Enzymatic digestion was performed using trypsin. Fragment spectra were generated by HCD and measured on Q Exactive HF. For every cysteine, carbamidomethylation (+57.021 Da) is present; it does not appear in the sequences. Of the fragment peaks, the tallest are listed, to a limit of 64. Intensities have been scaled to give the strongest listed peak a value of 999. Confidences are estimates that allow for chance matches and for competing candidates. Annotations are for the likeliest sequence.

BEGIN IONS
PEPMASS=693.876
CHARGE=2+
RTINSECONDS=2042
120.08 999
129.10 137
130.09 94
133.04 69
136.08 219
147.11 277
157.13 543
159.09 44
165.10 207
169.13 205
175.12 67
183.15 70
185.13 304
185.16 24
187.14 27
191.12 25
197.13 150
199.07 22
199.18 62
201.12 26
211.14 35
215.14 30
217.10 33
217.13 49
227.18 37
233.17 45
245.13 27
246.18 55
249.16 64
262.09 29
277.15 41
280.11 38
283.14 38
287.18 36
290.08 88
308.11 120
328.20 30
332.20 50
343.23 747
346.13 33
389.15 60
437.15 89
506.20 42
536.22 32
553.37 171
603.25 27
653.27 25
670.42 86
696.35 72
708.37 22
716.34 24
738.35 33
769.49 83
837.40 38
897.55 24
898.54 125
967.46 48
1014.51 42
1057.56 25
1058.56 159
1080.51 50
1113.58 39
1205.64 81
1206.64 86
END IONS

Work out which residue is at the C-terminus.
K = lysine.

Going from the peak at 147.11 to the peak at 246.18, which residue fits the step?
Spacing 99.07 -> valine (V), residue mass 99.07.

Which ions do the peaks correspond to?
120.08	imm(F)
343.23	y3+
157.13	a2+
185.13	b2+
147.11	y1+
169.13	int. PV-CO
553.37	y5+
197.13	int. PV
129.10	y1-H2O+
308.11	int. FC
130.09	y1-NH3+
437.15	int. FCE
290.08	int. CE
183.15	int. PI-CO
133.04	imm(C(cam))
389.15	int. CEV
246.18	y2+
332.20	b3+
280.11	int. FC-CO
211.14	int. PI
536.22	int. FCEV
262.09	int. CE-CO

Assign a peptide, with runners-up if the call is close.
1. ALFCEVNPIPVK	near certain, 99%

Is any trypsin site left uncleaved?
Zero.

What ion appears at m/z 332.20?
The ion observed at m/z 332.20 is b3+. It represents the first 3 residues (ALF), charge 1+.

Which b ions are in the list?
b2 and b3.

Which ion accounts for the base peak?
m/z: 120.08 | Ion: imm(F) | Description: the immonium ion of phenylalanine